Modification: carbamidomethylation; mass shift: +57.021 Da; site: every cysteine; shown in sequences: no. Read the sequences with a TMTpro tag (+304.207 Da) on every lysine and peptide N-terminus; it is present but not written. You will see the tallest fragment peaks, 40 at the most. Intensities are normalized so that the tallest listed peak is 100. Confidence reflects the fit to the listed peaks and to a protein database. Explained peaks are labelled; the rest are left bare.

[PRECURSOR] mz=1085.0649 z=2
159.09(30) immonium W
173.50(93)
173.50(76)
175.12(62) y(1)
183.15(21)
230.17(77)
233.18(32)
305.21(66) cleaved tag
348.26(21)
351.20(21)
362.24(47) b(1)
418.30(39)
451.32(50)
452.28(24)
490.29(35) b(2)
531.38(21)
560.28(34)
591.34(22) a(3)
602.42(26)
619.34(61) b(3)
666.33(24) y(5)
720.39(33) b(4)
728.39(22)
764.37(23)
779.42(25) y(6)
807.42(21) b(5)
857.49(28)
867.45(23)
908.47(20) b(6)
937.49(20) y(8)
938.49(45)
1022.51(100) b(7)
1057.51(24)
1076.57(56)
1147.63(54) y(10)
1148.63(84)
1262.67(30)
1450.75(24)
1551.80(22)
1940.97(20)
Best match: GQETSTNPIASIFAWSR (confidence 99%)
Elemental formula: C90[13C]7H150N24[15N]2O30 | Monoisotopic mass: 2168.1187 Da | Mass error: -1.6 ppm | Share of listed intensity explained: 40% | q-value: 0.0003 | Neutral mass: 2168.115 Da | Residues the ladder does not order: P8-I9, A10-S11, F13-S16

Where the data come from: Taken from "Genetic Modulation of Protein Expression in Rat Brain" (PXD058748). Sample origin: Rattus norvegicus. Sample conditions: material: whole brain. Digested with trypsin. Mass spectrometer Orbitrap Fusion, fragmentation HCD.